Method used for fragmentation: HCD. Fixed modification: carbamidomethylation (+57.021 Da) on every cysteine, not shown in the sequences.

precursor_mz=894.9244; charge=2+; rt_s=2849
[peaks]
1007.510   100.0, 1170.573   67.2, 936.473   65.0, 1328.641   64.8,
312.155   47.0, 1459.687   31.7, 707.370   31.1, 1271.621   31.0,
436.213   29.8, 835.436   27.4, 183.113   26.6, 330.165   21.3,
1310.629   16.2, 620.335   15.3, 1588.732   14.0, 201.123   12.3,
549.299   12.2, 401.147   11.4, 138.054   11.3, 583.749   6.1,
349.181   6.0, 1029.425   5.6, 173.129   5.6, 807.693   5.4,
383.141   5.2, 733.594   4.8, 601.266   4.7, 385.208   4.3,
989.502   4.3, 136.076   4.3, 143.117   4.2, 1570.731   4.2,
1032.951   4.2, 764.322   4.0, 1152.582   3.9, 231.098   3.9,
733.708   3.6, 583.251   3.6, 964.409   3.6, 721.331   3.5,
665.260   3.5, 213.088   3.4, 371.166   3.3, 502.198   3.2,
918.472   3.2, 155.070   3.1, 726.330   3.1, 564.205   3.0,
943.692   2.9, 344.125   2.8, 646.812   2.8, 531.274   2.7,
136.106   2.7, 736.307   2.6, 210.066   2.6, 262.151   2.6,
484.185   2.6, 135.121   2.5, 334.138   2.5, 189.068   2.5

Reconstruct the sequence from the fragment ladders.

The precursor's neutral mass is 1787.834 Da, given m/z 894.9244 and charge 2+.

The y-ion series, read from the C-terminus, with a start of 19.018 (water plus a proton):
y2 262.151: +243.133 = a mass that would fit D + K, or R + S
y3 349.181: +87.030 = S
y4 436.213: +87.032 = S
y5 549.299: +113.086 = L/I
y6 620.335: +71.036 = A
y7 707.370: +87.035 = S
y9 936.473: +229.103 = a mass that would fit Q + T
y10 1007.510: +71.037 = A
y11 1170.573: +163.063 = Y
y12 1271.621: +101.048 = T
y13 1328.641: +57.020 = G
y14 1459.687: +131.046 = M
y15 1588.732: +129.045 = E
Mass difference, last y ion to MH+: 200.11 = a mass that would fit L/I + S, or T + V

b series (read from the N-terminus; start 1.007, a proton):
b2 201.123: +200.116 = a mass that would fit L/I + S, or T + V
b3 330.165: +129.042 = E

Partial sequence: [gap 200.116]EMGTYA[gap 229.103]SALSS[gap 243.133]. L is written for L/I.

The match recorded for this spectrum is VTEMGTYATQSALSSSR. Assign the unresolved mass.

VT weighs 200.116, for the gap of 200.116.
TQ weighs 229.106, for the gap of 229.103.
SR weighs 243.133, for the gap of 243.133.
Its calculated mass is 1787.836 Da, and the precursor gives 1787.834.

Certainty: 99%
Ion assignments:
mz,ion
262.151,y2 +SR
349.181,y3 +S
436.213,y4 +S
549.299,y5 +L
620.335,y6 +A
707.370,y7 +S
936.473,y9 +TQ
1007.510,y10 +A
1170.573,y11 +Y
1271.621,y12 +T
1328.641,y13 +G
1459.687,y14 +M
1588.732,y15 +E
201.123,b2 +VT
330.165,b3 +E
989.502,y10-H2O
1310.629,y13-H2O
183.113,b2-H2O
312.155,b3-H2O
601.266,b6-H2O
764.322,b7-H2O
173.129,a2
189.068,MG internal
213.088,TE-H2O internal
231.098,TE internal
136.076,immonium Y